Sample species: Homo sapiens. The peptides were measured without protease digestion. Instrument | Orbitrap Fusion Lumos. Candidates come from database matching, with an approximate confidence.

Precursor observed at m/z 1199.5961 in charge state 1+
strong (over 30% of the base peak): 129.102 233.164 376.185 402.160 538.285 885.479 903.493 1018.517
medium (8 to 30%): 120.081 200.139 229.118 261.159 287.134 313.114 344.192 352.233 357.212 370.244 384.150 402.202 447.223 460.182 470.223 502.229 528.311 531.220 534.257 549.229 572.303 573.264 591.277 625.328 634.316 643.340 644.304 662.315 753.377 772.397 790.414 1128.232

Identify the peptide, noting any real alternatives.
FLDASGAKLDY
Probability correct: 0.99

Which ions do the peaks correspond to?
120.081	Imm-F
200.139	internal-AK
229.118	internal-LD
233.164	a2
261.159	b2
287.134	internal-ASGA
344.192	internal-SGAK
357.212	internal-KLD
370.244	internal-GAKL
376.185	b3
447.223	b4
534.257	b5
538.285	y4
573.264	b6-H2O
591.277	b6
634.316	a7
644.304	b7-H2O
662.315	b7
753.377	y7
772.397	b8-H2O
790.414	b8
885.479	b9-H2O
903.493	b9
1018.517	b10

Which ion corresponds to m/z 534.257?
The peak at m/z 534.257 is assigned to b5, which represents the first 5 residues (FLDAS), charge 1+.

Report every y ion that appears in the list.
y4 and y7.